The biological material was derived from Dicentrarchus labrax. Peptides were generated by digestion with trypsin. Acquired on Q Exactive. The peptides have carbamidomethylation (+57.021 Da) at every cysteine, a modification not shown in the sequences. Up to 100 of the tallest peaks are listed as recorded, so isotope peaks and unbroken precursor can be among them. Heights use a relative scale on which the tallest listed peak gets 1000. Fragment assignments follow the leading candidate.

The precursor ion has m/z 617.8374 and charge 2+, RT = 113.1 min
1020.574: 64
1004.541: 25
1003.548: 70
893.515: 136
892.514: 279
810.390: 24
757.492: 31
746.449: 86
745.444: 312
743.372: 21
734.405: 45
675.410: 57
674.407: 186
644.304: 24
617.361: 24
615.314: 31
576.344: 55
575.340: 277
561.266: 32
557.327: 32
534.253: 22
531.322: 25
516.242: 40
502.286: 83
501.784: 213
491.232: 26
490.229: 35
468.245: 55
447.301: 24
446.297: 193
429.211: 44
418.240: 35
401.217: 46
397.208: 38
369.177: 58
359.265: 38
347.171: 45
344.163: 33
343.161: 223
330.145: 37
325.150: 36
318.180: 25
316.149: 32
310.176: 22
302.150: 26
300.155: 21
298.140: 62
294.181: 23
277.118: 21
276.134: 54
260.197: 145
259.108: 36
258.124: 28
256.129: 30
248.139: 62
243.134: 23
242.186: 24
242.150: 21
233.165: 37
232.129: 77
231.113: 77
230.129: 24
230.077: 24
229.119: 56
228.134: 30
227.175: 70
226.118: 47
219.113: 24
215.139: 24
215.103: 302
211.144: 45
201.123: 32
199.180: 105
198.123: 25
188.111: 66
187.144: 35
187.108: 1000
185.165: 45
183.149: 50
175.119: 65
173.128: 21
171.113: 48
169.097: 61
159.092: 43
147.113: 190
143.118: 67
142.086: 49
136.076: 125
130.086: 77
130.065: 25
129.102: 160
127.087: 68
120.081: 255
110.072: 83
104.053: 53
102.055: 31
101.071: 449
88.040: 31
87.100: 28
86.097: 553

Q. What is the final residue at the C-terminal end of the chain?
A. Lysine, K.

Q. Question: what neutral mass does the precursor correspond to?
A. With 1.00728 as the proton mass, (m/z − 1.00728) × 2 = 1233.660 Da.

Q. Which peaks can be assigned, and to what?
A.
147.113 y1
260.197 y2
359.265 y3
446.297 y4
575.340 y5
674.407 y6
745.444 y7
892.514 y8
1020.574 y9
215.103 b2
343.161 b3
490.229 b4
561.266 b5
129.102 y1-H2O
130.086 y1-NH3
242.186 y2-H2O
557.327 y5-H2O
1003.548 y9-NH3
501.784 y9-H2O++
325.150 b3-H2O
88.040 a1
187.108 a2
143.118 int. AV-CO
171.113 int. AV
201.123 int. VE-CO
219.113 int. FA
228.134 int. VQ
229.119 int. VE
248.139 int. QF-CO
276.134 int. QF
298.140 int. VES-H2O
300.155 int. AVE
316.149 int. VES
318.180 int. FAV
347.171 int. QFA
86.097 imm L/I
101.071 imm Q
102.055 imm E
120.081 imm F
87.100 imm L/I 13C
188.111 a2 13C
344.163 b3 13C
447.301 y4 13C
502.286 y9-H2O++ 13C
576.344 y5 13C
675.410 y6 13C
746.449 y7 13C
893.515 y8 13C

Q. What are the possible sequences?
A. DVQFAVESVLK
Assignment confidence: confident, 99%

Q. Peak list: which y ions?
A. y1, y2, y3, y4, y5, y6, y7, y8 and y9.